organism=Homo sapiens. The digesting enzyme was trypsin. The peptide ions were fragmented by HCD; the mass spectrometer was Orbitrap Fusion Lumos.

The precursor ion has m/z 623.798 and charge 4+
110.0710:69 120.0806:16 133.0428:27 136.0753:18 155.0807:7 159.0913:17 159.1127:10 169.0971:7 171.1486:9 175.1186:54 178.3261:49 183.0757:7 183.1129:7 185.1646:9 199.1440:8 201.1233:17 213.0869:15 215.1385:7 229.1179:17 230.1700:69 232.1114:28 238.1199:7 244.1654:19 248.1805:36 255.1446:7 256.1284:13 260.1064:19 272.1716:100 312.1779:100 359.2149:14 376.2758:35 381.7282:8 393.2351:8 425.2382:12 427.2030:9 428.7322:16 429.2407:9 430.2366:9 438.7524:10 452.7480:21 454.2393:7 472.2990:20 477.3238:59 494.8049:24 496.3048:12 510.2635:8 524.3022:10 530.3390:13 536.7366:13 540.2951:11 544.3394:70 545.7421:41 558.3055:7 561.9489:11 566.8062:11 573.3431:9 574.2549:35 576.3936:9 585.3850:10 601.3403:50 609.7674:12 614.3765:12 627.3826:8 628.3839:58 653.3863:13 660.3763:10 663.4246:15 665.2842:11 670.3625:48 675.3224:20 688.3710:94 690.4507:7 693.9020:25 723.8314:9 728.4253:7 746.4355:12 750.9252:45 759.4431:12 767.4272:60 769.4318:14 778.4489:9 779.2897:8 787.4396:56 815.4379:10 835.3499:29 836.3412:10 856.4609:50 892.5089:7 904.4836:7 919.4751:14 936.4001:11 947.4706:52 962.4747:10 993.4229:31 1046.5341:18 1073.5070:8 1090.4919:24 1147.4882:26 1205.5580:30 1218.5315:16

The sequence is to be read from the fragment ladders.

The precursor at m/z 623.798 with charge 4+ has a neutral mass of 2491.163 Da.

y ladder, starting at 19.018 for water plus a proton, read from the C-terminus:
y1 175.1186: +156.1008 = R
y2 312.1779: +137.0593 = H
y3 427.2030: +115.0251 = D
y5 675.3224: +248.1194 = possibly F + T
y6 835.3499: +160.0275 = C(+57.02)
y7 936.4001: +101.0502 = T
y8 993.4229: +57.0228 = G
y10 1147.4882: +154.0653 = possibly G + P
y11 1218.5315: +71.0433 = A
Interval from the last y ion to the full peptide (MH+): 1273.64 = residues not identified by this step

Series: b; read from: N-terminus; start: a proton (1.007):
b1 359.2149: +358.2076 = E with the terminal +229.16
b2 472.2990: +113.0841 = L/I
b3 601.3403: +129.0413 = E
b4 688.3710: +87.0307 = S
b5 787.4396: +99.0686 = V
b6 947.4706: +160.0310 = C(+57.02)
b7 1046.5341: +99.0635 = V

Given the precursor mass, the b ion at 1046.5341 and the y ion at 1218.5315 break bonds that are 228.11 apart: possibly D + L/I, or E + V, or M + P

So far the sequence reads [TMT6plex]-ELESVC[Carbamidomethyl]V<gap 228.11>A<gap 154.0653>GTC[Carbamidomethyl]<gap 248.1194>DHR, with masses in place of the unread parts. I and L are not distinguished.

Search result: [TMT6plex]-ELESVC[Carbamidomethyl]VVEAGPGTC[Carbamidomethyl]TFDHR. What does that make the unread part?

228.11: VE, 228.111 by calculation
154.0653: GP, 154.074 by calculation
248.1194: TF, 248.116 by calculation
The whole peptide comes to 2491.167 Da, against 2491.163 measured.

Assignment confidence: confident
Peak annotations: 110.0710 H immonium, 120.0806 F immonium, 133.0428 C(cam) immonium, 175.1186 y1, 230.1700 cleaved tag, 238.1199 internal-PGT-H2O, 256.1284 internal-PGT, 312.1779 y2, 359.2149 b1, 427.2030 y3, 472.2990 b2, 536.7366 y9-H2O++, 545.7421 y9++, 573.3431 a3, 574.2549 y10++, 601.3403 b3, 609.7674 y11++, 660.3763 a4, 665.2842 y12-H2O++, 670.3625 b4-H2O, 675.3224 y5, 688.3710 b4, 723.8314 y13++, 759.4431 a5, 769.4318 b5-H2O, 787.4396 b5, 835.3499 y6, 919.4751 a6, 936.4001 y7, 947.4706 b6, 993.4229 y8, 1046.5341 b7, 1147.4882 y10, 1218.5315 y11